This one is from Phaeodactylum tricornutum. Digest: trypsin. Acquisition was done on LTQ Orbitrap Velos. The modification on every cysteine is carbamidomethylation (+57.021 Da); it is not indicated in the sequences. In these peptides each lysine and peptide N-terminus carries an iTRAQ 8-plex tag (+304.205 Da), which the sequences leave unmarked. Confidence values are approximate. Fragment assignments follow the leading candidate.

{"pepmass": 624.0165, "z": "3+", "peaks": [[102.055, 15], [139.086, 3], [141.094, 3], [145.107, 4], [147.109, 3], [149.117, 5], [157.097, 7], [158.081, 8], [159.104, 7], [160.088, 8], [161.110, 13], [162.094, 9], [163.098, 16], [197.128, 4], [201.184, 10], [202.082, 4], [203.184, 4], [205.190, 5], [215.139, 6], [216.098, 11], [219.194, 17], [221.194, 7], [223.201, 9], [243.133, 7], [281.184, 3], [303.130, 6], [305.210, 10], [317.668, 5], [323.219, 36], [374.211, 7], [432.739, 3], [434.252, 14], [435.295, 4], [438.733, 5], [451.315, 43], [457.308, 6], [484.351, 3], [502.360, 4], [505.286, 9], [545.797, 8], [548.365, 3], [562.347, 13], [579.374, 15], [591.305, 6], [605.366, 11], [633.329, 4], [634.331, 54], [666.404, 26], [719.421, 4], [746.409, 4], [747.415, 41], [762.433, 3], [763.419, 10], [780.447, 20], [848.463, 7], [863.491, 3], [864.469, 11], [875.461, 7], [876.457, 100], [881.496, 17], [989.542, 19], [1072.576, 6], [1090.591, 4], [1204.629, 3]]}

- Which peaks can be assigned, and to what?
  y1 +K: 451.315
y2 +Q: 579.374
y3 +S: 666.404
y4 +N: 780.447
y5 +T: 881.496
b1 +E: 434.252
b2 +A: 505.286
b3 +Q(deam): 634.331
b4 +L: 747.415
b5 +E: 876.457
b6 +I: 989.542
b7 +T: 1090.591
b8 +N: 1204.629
y2-17: 562.347
y4-18: 762.433
y4-17: 763.419
y5-18: 863.491
y5-17: 864.469
y5-17^2: 432.739
b7-18: 1072.576
a4: 719.421
a5: 848.463
IT-18 internal: 197.128
NS internal: 202.082
IT internal: 215.139
TN internal: 216.098
Q(deam)L internal: 243.133
TNS internal: 303.130
imm E: 102.055
intact tag: 305.210

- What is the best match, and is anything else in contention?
  EAQ(deam)LEITNSQK
Certainty: very strong, 99%

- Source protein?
  ATP synthase subunit b', chloroplastic (atpF2, A0T0E8), residues 90 to 100.